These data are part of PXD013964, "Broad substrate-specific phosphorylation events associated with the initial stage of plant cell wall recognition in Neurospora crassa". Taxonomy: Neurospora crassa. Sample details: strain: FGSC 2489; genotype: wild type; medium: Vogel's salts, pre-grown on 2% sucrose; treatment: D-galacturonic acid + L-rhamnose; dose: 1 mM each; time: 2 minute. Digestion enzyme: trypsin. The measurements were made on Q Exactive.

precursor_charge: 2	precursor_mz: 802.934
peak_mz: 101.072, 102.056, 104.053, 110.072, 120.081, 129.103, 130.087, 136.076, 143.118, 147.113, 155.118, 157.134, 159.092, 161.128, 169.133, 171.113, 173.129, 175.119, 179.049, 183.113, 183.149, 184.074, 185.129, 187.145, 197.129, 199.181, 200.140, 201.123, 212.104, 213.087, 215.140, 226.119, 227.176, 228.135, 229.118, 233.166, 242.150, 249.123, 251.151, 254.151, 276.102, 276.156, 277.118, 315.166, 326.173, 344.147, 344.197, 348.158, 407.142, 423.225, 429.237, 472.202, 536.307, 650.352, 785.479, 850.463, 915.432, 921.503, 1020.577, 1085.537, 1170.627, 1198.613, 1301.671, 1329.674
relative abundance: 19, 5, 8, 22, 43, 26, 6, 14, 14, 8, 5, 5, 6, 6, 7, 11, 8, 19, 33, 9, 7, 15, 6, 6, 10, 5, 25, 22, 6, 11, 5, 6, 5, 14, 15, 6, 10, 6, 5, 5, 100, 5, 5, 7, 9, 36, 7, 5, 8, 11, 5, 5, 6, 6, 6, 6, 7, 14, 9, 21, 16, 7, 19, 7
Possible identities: none found